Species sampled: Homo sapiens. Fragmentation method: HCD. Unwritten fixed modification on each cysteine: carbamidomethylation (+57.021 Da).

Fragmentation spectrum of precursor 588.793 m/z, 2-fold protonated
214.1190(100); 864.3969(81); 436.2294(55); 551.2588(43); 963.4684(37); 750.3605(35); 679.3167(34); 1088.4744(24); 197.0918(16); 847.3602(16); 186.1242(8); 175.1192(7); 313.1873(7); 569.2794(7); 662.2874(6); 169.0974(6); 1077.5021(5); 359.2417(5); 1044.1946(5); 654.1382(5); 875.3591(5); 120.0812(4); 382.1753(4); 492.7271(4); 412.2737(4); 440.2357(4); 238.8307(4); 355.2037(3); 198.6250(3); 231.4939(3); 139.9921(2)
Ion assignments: 175.12: y1 | 436.23: y4 | 551.26: y5 | 679.32: y6 | 750.36: y7 | 864.40: y8 | 963.47: y9 | 1077.50: y10 | 214.12: b2 | 313.19: b3 | 662.29: y6-17 | 197.09: b2-17 | 186.12: a2 | 120.08: immonium F
Best hit: VNVNAQN[Deamidated]GFGR
Match confidence: high, 99%
Modified residues: deamidation on N7; Formula: C49H77N17O17; Theoretical neutral mass: 1175.5683 Da; Bonds covered: 8 of 10; Neutral mass: 1175.571 Da